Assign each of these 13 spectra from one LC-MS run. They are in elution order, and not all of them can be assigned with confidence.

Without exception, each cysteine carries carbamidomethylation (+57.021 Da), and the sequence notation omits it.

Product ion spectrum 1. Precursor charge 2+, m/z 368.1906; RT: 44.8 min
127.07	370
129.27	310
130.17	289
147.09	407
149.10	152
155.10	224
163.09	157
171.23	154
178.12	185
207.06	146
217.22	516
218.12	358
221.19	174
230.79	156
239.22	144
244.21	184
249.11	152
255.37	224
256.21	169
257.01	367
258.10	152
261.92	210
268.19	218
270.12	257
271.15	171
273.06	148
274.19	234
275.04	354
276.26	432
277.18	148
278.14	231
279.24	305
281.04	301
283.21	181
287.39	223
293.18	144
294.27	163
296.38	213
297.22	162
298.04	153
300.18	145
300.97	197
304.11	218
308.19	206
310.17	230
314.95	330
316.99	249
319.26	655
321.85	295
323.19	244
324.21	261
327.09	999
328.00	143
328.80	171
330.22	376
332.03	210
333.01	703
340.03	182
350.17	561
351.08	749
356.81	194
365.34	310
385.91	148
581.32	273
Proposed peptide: GPSEFAK
Confidence in the match: tentative, 50%
Runners-up: none of these [tentative, 50%]
Observed mass: 734.367 Da
Peaks accounted for: {"y1": 147.09, "y3": 365.34, "y5": 581.32, "b2": 155.10, "a2": 127.07}

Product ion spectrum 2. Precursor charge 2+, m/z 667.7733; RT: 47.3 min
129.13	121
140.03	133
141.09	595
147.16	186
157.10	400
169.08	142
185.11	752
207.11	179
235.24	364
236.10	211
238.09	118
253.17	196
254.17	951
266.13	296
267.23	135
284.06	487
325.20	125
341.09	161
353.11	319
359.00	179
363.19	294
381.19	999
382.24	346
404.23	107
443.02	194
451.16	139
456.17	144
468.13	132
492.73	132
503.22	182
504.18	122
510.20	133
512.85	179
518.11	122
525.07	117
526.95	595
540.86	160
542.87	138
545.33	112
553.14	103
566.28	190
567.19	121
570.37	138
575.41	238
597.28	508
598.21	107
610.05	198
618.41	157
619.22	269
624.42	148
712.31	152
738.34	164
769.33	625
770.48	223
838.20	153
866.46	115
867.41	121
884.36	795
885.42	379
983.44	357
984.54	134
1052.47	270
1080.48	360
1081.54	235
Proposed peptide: SPS(ph)VDGDSEPHK
Confidence in the match: firm, 99%
Modifications: phosphorylation on S3
Organism: Saccharomyces cerevisiae
Observed mass: 1333.532 Da
Peaks accounted for: {"y1": 147.16, "y2": 284.06, "y3": 381.19, "y4": 510.20, "y5": 597.28, "y6": 712.31, "y7": 769.33, "y8": 884.36, "y9": 983.44, "y11++": 624.42, "b2": 185.11, "b4": 451.16, "b5": 566.28, "b7": 738.34, "y1-H2O": 129.13, "y2-H2O": 266.13, "y3-H2O": 363.19, "y10-H3PO4": 1052.47, "y10-H3PO4++": 526.95, "b3-H3PO4": 254.17, "b4-H3PO4": 353.11, "b5-H3PO4": 468.13, "a2": 157.10, "y3 iso1": 382.24, "y5 iso1": 598.21, "y7 iso1": 770.48, "y8 iso1": 885.42, "y9 iso1": 984.54}

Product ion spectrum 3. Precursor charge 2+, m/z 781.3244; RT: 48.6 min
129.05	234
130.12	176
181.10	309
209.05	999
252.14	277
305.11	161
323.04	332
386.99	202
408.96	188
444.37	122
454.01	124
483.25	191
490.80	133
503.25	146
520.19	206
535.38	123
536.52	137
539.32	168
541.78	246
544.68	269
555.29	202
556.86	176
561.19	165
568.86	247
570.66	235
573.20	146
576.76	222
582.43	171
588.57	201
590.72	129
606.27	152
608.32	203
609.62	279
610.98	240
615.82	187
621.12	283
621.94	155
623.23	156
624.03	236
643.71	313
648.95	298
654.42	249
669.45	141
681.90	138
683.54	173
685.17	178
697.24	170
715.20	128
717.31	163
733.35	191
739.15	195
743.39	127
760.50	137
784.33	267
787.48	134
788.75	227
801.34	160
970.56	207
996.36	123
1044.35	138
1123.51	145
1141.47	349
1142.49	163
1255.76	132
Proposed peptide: AHNPENDLES(ph)NNK
Confidence in the match: good, 90%
Modifications: phosphorylation on S10
Observed mass: 1560.634 Da
Peaks accounted for: {"y6": 784.33, "b2": 209.05, "b3": 323.04, "y1-H2O": 129.05, "y5-H3PO4": 573.20, "y7-H3PO4": 801.34, "y9-H3PO4": 1044.35, "y10-H3PO4": 1141.47, "b3-H2O": 305.11, "a2": 181.10}

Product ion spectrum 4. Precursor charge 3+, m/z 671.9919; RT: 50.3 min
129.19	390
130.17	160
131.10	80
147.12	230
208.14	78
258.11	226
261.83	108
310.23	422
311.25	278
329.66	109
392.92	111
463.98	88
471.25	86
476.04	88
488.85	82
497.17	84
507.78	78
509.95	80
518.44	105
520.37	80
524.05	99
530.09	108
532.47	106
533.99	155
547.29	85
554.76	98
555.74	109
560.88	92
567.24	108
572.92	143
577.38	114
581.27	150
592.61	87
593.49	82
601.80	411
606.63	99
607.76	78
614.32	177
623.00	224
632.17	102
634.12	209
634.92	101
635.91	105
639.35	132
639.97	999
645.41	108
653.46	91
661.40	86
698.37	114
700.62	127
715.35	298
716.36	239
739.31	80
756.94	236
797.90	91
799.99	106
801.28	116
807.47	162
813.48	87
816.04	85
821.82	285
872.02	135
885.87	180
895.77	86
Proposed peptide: DTQSAVNFLSLSQVM(ox)DDK
Confidence in the match: speculative, 35%
Runners-up: none of these [fair, 65%]
Observed mass: 2012.954 Da
Peaks accounted for: {"y1": 147.12, "y4": 524.05, "b9++": 488.85, "b10++": 532.47, "b12++": 632.17, "y1-H2O": 129.19}

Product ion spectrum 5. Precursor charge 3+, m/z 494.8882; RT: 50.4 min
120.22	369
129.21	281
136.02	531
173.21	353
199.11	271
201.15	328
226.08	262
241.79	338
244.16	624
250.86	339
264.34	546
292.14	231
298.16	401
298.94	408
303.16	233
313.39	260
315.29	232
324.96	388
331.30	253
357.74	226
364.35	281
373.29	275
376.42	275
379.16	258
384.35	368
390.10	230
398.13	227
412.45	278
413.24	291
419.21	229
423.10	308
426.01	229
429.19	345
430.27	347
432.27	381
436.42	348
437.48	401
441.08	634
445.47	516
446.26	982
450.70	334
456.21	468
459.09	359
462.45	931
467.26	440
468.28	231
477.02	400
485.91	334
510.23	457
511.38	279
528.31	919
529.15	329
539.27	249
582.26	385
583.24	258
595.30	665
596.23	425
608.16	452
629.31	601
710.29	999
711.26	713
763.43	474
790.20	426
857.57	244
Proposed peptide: RSS(ph)AGSFDYERK
Confidence in the match: tentative, 60%
Runners-up: RSSAGS(ph)FDYERK [speculative, 20%]; RS(ph)SAGSFDYERK [speculative, 15%]
Too few site-determining ions to place the modification firmly.
Organism: Saccharomyces cerevisiae
Observed mass: 1481.643 Da
Peaks accounted for, taking the likeliest candidate: {"y2": 303.16, "y3": 432.27, "y4": 595.30, "y5": 710.29, "y6": 857.57, "y6++": 429.19, "b2": 244.16, "b4++": 241.79, "b5": 539.27, "b2-H2O": 226.08, "a1 or y1-H2O": 129.21, "precursor-H3PO4+++": 462.45, "immonium F": 120.22, "immonium Y": 136.02}

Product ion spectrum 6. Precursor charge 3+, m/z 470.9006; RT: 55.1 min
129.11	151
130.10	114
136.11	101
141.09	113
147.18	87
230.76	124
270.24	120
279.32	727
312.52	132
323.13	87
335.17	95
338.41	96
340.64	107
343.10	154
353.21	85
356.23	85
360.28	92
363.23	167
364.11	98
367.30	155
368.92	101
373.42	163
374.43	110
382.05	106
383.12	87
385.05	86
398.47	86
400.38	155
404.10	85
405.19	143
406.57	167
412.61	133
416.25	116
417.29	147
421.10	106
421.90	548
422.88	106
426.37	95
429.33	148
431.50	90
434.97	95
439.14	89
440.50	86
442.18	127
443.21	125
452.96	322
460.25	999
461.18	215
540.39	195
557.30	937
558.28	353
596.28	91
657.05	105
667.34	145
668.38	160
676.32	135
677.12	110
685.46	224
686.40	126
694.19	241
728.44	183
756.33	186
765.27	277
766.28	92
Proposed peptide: RLSTS(ph)SAAPPTSR
Confidence in the match: speculative, 30%
Runners-up: RLS(ph)TSSAAPPTSR [speculative, 30%]; RLST(ph)SSAAPPTSR [speculative, 20%]; RLSTSS(ph)AAPPTSR [speculative, 15%]
Too few site-determining ions to place the modification firmly.
Organism: Saccharomyces cerevisiae
Observed mass: 1409.680 Da
Peaks accounted for, taking the likeliest candidate: {"y3": 363.23, "y4": 460.25, "y5": 557.30, "y5++": 279.32, "b2": 270.24, "a1": 129.11, "y4 iso1": 461.18, "y5 iso1": 558.28}

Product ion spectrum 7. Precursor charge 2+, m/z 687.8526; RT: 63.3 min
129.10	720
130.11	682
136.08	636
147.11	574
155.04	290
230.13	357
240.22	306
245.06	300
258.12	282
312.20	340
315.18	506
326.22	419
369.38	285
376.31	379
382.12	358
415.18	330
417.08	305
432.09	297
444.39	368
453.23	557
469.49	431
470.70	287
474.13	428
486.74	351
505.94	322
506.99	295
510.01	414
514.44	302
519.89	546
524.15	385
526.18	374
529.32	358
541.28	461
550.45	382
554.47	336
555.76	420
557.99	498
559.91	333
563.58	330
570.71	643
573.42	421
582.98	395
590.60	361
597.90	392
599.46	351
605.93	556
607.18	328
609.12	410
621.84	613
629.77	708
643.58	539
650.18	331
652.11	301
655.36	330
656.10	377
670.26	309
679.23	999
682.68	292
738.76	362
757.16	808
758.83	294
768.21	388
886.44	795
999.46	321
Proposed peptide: unassigned
Observed mass: 1373.691 Da

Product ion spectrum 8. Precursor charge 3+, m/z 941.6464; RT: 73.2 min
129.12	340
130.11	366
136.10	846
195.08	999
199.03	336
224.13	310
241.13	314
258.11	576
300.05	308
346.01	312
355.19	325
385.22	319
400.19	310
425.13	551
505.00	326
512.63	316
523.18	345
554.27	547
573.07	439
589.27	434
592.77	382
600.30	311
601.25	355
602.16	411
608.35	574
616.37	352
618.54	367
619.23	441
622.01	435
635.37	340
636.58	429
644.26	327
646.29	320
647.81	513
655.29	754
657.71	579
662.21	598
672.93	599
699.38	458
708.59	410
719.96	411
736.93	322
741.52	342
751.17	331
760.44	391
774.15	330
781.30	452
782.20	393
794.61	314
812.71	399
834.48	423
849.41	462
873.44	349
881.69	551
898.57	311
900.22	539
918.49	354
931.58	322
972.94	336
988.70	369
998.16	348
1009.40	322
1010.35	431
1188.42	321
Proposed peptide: unassigned
Observed mass: 2821.917 Da

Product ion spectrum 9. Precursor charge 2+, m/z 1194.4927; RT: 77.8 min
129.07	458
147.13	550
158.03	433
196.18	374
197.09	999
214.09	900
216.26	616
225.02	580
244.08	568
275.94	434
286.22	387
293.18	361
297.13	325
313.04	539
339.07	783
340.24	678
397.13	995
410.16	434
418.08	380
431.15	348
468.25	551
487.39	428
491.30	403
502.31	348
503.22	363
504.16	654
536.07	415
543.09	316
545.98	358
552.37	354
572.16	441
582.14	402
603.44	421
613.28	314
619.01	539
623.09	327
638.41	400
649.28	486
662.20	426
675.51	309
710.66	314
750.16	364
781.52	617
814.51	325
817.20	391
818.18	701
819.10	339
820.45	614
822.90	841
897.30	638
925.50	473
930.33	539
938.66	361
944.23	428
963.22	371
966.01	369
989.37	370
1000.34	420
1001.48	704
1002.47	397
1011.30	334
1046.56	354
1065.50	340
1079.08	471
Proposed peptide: not identified
Observed mass: 2386.971 Da

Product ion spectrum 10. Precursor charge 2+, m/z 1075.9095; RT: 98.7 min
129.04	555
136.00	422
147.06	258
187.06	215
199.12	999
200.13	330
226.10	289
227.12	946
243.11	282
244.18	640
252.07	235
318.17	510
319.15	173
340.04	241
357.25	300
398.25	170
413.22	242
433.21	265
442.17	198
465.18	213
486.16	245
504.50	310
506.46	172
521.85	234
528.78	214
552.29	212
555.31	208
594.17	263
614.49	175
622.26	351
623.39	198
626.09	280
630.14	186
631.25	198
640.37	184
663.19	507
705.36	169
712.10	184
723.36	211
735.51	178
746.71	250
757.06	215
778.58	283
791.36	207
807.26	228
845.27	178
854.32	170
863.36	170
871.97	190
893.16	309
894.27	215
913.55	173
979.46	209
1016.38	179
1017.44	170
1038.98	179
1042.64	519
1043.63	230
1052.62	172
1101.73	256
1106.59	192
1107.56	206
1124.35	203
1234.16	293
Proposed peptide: ILENIS(ph)DDDYDDDDDGNK
Confidence in the match: good, 95%
Modifications: phosphorylation on S6
Organism: Saccharomyces cerevisiae
Observed mass: 2149.804 Da
Peaks accounted for: {"y1": 147.06, "y3": 318.17, "y4": 433.21, "y6": 663.19, "y8": 893.16, "y9++": 528.78, "b2": 227.12, "y1-H2O": 129.04, "y2-H2O": 243.11, "a2": 199.12, "a4": 442.17, "a5": 555.31, "immonium Y": 136.00, "y8 iso1": 894.27}

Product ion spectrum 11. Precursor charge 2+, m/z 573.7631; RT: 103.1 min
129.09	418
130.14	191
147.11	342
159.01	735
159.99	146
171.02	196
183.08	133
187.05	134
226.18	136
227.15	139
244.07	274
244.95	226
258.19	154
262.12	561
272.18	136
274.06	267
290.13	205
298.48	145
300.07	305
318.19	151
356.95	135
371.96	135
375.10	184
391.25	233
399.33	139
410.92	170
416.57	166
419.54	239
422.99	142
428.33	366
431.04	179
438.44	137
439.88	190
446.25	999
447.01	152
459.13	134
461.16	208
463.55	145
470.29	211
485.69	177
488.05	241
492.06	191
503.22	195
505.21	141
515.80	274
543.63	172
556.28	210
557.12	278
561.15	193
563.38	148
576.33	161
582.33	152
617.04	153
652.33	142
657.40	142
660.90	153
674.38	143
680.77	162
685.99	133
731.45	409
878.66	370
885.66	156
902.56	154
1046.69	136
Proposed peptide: S(ph)TFNELIDK
Confidence in the match: fair, 80%
Runners-up: ST(ph)FNELIDK [speculative, 15%]
Too few site-determining ions to place the modification firmly.
Organism: Saccharomyces cerevisiae
Observed mass: 1145.512 Da
Peaks accounted for, taking the likeliest candidate: {"y1": 147.11, "y2": 262.12, "y3": 375.10, "y6": 731.45, "y7": 878.66, "y7++": 439.88, "y1-H2O": 129.09, "y4-H2O": 470.29, "b2-H3PO4": 171.02, "b3-H3PO4": 318.19, "b5-H3PO4": 561.15, "b6-H3PO4": 674.38, "b8-H3PO4": 902.56}

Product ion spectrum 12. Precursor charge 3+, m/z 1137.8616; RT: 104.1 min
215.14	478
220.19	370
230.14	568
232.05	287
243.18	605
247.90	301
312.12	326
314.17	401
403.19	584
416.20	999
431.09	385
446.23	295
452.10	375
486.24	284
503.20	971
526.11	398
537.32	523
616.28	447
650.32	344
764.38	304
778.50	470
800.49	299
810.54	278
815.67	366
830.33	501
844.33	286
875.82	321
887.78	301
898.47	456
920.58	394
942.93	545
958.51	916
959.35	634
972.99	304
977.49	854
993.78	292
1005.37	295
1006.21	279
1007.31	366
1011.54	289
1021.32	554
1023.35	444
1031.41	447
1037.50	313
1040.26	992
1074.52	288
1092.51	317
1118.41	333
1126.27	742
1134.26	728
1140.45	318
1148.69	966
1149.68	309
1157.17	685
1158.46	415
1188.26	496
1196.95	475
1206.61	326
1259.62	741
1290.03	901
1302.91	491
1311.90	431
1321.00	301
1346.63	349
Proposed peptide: none found
Observed mass: 3410.563 Da

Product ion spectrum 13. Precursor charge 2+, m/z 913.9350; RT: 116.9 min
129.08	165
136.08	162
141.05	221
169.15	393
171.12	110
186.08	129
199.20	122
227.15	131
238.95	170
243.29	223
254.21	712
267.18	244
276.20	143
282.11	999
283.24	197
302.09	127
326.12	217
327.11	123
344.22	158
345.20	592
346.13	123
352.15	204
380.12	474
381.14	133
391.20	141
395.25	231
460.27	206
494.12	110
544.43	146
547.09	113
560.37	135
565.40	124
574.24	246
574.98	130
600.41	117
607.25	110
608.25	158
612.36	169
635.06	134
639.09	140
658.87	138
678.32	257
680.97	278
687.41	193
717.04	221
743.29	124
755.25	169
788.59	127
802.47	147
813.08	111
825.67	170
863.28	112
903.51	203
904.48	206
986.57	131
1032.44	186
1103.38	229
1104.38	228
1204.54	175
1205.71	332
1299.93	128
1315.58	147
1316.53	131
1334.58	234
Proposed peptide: S(ph)VILETAETDLNDPTK picked at isotope +1
Confidence in the match: good, 90%
Modifications: phosphorylation on S1
Observed mass: 1825.855 Da (M+1 peak)
Peaks accounted for: {"y3": 345.20, "y4": 460.27, "y5": 574.24, "y6": 687.41, "y7": 802.47, "y8": 903.51, "y9": 1032.44, "y10": 1103.38, "y11": 1204.54, "b2": 267.18, "b3": 380.12, "y1-H2O": 129.08, "y12-H2O": 1315.58, "b2-H3PO4": 169.15, "b3-H3PO4": 282.11, "b4-H3PO4": 395.25, "a3": 352.15, "precursor-H2O++": 904.48, "b3 iso1": 381.14}

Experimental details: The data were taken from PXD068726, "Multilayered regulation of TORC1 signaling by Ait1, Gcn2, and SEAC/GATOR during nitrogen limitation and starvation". The biological source of the sample is Saccharomyces cerevisiae. The study examines how the TORC1 regulators Ait1, Gcn2 and SEAC/GATOR tune TORC1 signalling in budding yeast as cells shift from glutamine to proline medium and then to complete nitrogen starvation. Phosphoproteomics, with total protein measured from the enrichment flow-through, is compared across mutant strains and nitrogen conditions. The proteins were cleaved with trypsin. What were the spectra measured on? Orbitrap Fusion Lumos. The fragment scans are low resolution (about ±0.5 m/z).